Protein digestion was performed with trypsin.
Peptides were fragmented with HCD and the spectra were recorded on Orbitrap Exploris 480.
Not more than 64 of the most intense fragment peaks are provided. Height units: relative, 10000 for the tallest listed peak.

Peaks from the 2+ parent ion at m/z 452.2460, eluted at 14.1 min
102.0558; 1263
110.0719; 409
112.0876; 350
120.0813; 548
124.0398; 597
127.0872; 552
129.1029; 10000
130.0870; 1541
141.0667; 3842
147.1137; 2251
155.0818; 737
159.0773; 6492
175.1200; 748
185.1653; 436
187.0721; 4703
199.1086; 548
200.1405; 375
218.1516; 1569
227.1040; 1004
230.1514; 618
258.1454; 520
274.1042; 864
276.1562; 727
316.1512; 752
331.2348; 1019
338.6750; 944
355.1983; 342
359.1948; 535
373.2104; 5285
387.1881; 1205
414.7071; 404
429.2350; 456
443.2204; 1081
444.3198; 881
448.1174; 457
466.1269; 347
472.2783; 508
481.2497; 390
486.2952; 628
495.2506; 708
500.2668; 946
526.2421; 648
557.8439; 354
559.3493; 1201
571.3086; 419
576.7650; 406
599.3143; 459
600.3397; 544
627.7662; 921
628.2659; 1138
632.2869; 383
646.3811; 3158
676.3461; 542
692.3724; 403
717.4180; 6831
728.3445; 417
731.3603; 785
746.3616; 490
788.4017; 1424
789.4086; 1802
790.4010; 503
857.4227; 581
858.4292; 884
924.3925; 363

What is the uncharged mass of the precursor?
902.477 Da, i.e. (m/z − 1.00728) × 2.

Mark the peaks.
147.1137,y1 +K
218.1516,y2 +A
331.2348,y3 +L
444.3198,y4 +L
559.3493,y5 +D
646.3811,y6 +S
717.4180,y7 +A
187.0721,b2 +GE
129.1029,y1-H2O
130.0870,y1-NH3
200.1405,y2-H2O
159.0773,a2
274.1042,int ASD
316.1512,int SDL
387.1881,int ASDL
429.2350,int SDLL
102.0558,immonium E

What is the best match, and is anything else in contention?
GEASDLLAK (99%)